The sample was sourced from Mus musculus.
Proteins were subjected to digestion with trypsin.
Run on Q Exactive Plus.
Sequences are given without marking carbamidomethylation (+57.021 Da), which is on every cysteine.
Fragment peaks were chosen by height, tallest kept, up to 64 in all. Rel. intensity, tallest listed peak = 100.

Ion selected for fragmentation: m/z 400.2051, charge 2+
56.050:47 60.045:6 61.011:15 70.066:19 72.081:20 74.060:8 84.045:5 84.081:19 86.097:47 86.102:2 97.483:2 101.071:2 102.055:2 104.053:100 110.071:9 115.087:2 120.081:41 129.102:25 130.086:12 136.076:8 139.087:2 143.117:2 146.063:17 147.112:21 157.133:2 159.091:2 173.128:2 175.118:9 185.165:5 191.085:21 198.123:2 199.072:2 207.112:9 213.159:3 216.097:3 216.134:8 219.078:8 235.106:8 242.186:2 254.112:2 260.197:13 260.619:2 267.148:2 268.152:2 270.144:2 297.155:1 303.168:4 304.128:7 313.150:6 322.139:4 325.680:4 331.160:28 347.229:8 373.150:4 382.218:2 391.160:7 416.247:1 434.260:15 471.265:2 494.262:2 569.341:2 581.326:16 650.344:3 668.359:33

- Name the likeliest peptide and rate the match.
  {"MSFSSLK": "99%"}

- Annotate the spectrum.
  y(1) +K 147.11, y(2) +L 260.20, y(3) +S 347.23, y(4) +S 434.26, y(5) +F 581.33, y(6) +S 668.36, b(2) +MS 219.08, y(1)-H2O 129.10, y(1)-NH3 130.09, y(2)-H2O 242.19, y(4)-H2O 416.25, y(6)-H2O 650.34, y(6)-H2O++ 325.68, a(2) 191.09, int(SF-CO) 207.11, int(SF) 235.11, int(SFS-H2O) 304.13, int(SFS) 322.14, S immonium 60.05, K-NH3 immonium 84.08, L/I immonium 86.10, M immonium 104.05, F immonium 120.08

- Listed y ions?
  y1, y2, y3, y4, y5 and y6.

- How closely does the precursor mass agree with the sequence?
  From the calculated m/z, 400.2046, an error of +1.3 ppm follows.

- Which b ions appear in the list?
  b2.